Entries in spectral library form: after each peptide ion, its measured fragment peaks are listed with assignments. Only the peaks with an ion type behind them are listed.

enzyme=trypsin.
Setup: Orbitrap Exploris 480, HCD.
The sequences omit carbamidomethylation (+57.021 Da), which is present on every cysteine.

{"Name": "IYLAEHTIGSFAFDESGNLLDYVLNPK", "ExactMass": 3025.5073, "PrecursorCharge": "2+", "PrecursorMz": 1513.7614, "m_z": [129.10, 130.09, 136.08, 147.11, 226.15, 228.13, 239.11, 244.17, 249.16, 267.11, 277.15, 296.16, 314.17, 341.18, 348.19, 358.21, 378.17, 390.24, 454.27, 461.28, 471.29, 477.23, 491.25, 562.32, 570.36, 590.32, 699.38, 727.38, 733.42, 800.44, 810.41, 828.43, 848.45, 913.52, 923.50, 941.51, 961.54, 968.45, 976.95, 998.53, 1033.50, 1067.55, 1074.62, 1085.57, 1139.05, 1147.55, 1188.66, 1204.63, 1214.61, 1219.10, 1232.63, 1245.67, 1283.63, 1303.67, 1332.71, 1450.74, 1461.76, 1504.76, 1505.26, 1565.76, 1576.80, 1694.82, 1723.86, 1781.85, 1794.89, 1838.87, 1941.96, 1952.89, 2029.01, 2066.00, 2086.02, 2179.07, 2199.10, 2294.10, 2300.15], "ab": [16, 6, 11, 15, 16, 5, 9, 100, 11, 5, 21, 6, 5, 24, 5, 51, 7, 13, 9, 6, 39, 8, 5, 5, 17, 8, 22, 43, 44, 9, 31, 58, 22, 6, 36, 35, 11, 5, 6, 23, 19, 16, 7, 15, 5, 9, 5, 6, 16, 13, 14, 8, 5, 26, 13, 19, 20, 18, 38, 23, 11, 15, 13, 7, 14, 5, 10, 7, 7, 6, 27, 5, 10, 10, 7], "ion": ["y1-H2O", "y1-NH3", "immonium Y", "y1", "y2-H2O", "int. NL", "int. HT", "y2", "a2", "int. EH", "b2", "int. LAE-H2O", "int. LAE", "y3-NH3", "int. YLA", "y3", "int. DYV", "b3", "y4-NH3", "b4", "y4", "int. YLAE", "int. LDYV", "a5", "y5", "b5", "a6", "b6", "y6", "a7", "b7-H2O", "b7", "y7", "a8", "b8-H2O", "b8", "y8", "b18-NH3^2", "b18^2", "b9", "b19^2", "b10-H2O", "y9", "b10", "b21-NH3^2", "b21^2", "y10", "a11", "b11-H2O", "y22^2", "b11", "y11", "y23^2", "b12", "y12", "b13", "y13", "precursor-H2O^2", "precursor-NH3^2", "b14", "y14", "b15", "y15", "b16", "y16", "b17", "y17", "b18", "y18", "b19", "y19", "b20", "y20", "b21", "y21"]}
Reliability: 0.99

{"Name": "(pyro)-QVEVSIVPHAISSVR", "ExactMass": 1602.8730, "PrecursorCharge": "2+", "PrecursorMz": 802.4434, "m_z": [157.13, 175.12, 183.11, 185.13, 185.17, 187.11, 201.12, 207.12, 211.11, 213.16, 229.12, 235.12, 282.18, 298.14, 300.19, 306.16, 312.15, 316.15, 340.15, 361.22, 385.22, 411.22, 421.21, 424.74, 433.75, 439.22, 448.25, 483.28, 508.24, 526.25, 561.34, 583.34, 621.33, 632.37, 639.34, 738.40, 769.43, 848.47, 849.47, 866.48, 948.53, 965.55, 1078.64, 1165.67, 1264.74], "ab": [2, 5, 6, 6, 2, 2, 4, 1, 6, 1, 2, 4, 2, 3, 2, 1, 2, 1, 19, 1, 7, 10, 1, 1, 17, 19, 5, 4, 33, 17, 5, 3, 12, 8, 1, 1, 5, 2, 3, 100, 1, 25, 9, 19, 1], "ion": ["int. AI-CO", "y1", "a2", "int. AI", "int. IV-CO", "int. VS", "int. SI", "int. PH-CO", "b2", "int. IV", "int. VE", "int. PH", "int. VSI-H2O", "int. EVS-H2O", "int. VSI", "int. PHA", "a3", "int. EVS", "b3", "y3", "y7^2", "a4", "b4-H2O", "y8-H2O^2", "y8^2", "b4", "y4", "y9^2", "b5-H2O", "b5", "y5", "y11^2", "b6-H2O", "y6", "b6", "b7", "y7", "y8-H2O", "y8-NH3", "y8", "y9-NH3", "y9", "y10", "y11", "y12"]}
Reliability: 0.99

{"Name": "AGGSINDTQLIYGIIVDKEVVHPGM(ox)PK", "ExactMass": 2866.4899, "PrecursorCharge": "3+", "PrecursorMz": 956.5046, "m_z": [129.07, 129.10, 136.08, 186.09, 244.16, 245.12, 255.11, 273.12, 302.12, 334.18, 358.21, 368.19, 386.20, 447.26, 458.22, 481.28, 545.27, 615.27, 618.33, 682.33, 732.90, 733.40, 781.40, 817.95, 867.48, 880.47, 899.48, 939.45, 945.51, 980.57, 1009.51, 1012.57, 1073.61, 1076.60, 1095.13, 1127.13, 1137.61, 1184.63, 1188.63, 1209.65, 1233.15, 1241.65, 1252.63, 1287.71, 1351.71, 1400.79, 1464.79, 1570.89, 1634.90, 1797.96], "ab": [27, 25, 16, 54, 21, 19, 86, 79, 13, 23, 44, 41, 13, 19, 14, 43, 100, 14, 12, 34, 14, 14, 20, 21, 21, 16, 48, 14, 14, 14, 24, 31, 13, 22, 15, 25, 21, 27, 18, 28, 17, 50, 31, 21, 35, 18, 34, 18, 24, 28], "ion": ["b2", "y1-H2O", "immonium Y", "b3", "y2", "a4", "b4-H2O", "b4", "int. PGM(ox)", "int. IYG", "a5", "b5-H2O", "b5", "int. LIYG", "int. DTQL", "y5-CH4SO", "y5", "b7", "y6-CH4SO", "y6", "y13^2", "y13^2+i", "y7", "y15^2", "y16-CH4SO^2", "y8", "y16^2", "b10-H2O", "y9-CH4SO", "y18-CH4SO^2", "y9", "y18^2", "y10-CH4SO", "y19^2", "y20-CH4SO^2", "y20^2", "y10", "y21^2", "y11-CH4SO", "y22-CH4SO^2", "y22-NH3^2", "y22^2", "y11", "y12-CH4SO", "y12", "y13-CH4SO", "y13", "y15-CH4SO", "y15", "y16"]}
Reliability: 0.99

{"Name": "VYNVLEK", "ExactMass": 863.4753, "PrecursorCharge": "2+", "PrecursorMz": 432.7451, "m_z": [129.10, 130.09, 136.08, 147.11, 186.12, 214.12, 235.14, 243.13, 258.14, 263.14, 276.15, 278.11, 327.20, 349.19, 377.18, 389.24, 456.25, 488.31, 490.27, 585.32, 602.35, 748.39, 765.41], "ab": [8, 4, 100, 12, 10, 17, 44, 4, 10, 8, 14, 15, 9, 2, 19, 22, 3, 9, 3, 6, 34, 2, 37], "ion": ["y1-H2O", "y1-NH3", "immonium Y", "y1", "int. NV-CO", "int. NV", "a2", "int. LE", "y2-H2O", "b2", "y2", "int. YN", "int. NVL", "a3", "b3", "y3", "int. NVLE", "y4", "int. YNVL", "y5-NH3", "y5", "y6-NH3", "y6"]}
Reliability: 0.99